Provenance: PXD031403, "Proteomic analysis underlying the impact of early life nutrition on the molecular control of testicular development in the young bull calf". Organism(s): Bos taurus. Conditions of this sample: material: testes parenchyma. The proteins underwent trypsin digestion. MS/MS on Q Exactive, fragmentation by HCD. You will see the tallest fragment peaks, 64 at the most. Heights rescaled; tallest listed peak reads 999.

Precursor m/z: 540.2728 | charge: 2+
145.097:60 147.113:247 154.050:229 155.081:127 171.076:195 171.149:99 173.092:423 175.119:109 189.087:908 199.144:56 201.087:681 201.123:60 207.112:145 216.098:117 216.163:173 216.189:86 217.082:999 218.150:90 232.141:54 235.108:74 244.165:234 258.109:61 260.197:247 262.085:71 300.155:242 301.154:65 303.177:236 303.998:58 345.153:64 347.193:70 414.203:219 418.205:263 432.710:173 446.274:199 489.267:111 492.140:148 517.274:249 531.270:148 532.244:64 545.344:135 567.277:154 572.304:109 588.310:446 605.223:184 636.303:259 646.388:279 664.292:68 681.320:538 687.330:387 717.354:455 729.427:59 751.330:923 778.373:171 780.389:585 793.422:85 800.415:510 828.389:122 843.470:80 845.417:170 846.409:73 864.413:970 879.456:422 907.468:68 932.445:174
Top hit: AEVVNGYEAK (99%)
Chemical formula: C47H74N12O17 | Calculated monoisotopic mass: 1078.5295 Da | Error: +1.4 ppm | Cleavages seen: 7 of 9 | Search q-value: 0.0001 | Neutral mass: 1078.531 Da | Order not fixed by the main ion series: A1-E2, G6-Y7
Peak assignments:
b2 201.087
y7 780.389
y6 681.320
a2 173.092
y8 879.456
y1 147.113
b3 300.155
y5 567.277
prec-H2O^2 531.270
y2 218.150
y3 347.193
y6-NH3 664.292
y2-NH3 201.123
Apparently also in the isolation window: SEIDM[+15.9949]NDIK, charge 2, m/z 540.75; its peaks: b2 217.082, y2 260.197, y4 489.267, y5 636.303, y6 751.330, y7 864.413